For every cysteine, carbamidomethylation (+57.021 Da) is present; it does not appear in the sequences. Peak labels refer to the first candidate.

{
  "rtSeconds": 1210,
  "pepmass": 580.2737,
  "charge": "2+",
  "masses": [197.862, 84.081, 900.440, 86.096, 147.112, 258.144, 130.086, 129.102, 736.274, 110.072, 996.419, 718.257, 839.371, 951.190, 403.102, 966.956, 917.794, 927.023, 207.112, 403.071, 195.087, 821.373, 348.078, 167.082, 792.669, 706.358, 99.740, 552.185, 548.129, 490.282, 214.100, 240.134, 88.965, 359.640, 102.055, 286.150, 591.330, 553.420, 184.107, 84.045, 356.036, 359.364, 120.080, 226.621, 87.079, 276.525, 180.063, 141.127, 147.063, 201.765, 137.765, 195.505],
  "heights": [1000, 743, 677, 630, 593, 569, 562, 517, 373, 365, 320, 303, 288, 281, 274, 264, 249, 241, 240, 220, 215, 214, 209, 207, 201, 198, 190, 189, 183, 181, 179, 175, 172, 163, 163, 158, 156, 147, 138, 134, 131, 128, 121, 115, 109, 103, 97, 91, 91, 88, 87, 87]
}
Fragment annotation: 147.11 -> y1, 490.28 -> y4, 591.33 -> y5, 706.36 -> y6, 900.44 -> y8, 129.10 -> y1-H2O, 130.09 -> y1-NH3, 258.14 -> y2-H2O, 552.19 -> b5-NH3, 996.42 -> b9-NH3, 84.05 -> immonium E-H2O, 84.08 -> immonium K-NH3, 86.10 -> immonium L/I, 102.06 -> immonium E, 110.07 -> immonium H
Best hit: QMGHDTTLEK
Confidence: confident
Modified residues: none
Chemical formula: C47H78N14O18S
Error: -0.9 ppm
Backbone bonds with an ion: 5 of 9
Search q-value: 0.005
Source protein: 60S acidic ribosomal protein P0 (C4PZS5)
Residues: 68-77
Precursor neutral mass: 1158.533 Da

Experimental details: Material from Schistosoma mansoni was analysed. Sample conditions: material: esophageal fragment of adult worm; time: adult, 45 days after mouse infection. The proteins had been digested by trypsin. Spectra were acquired on Q Exactive HF.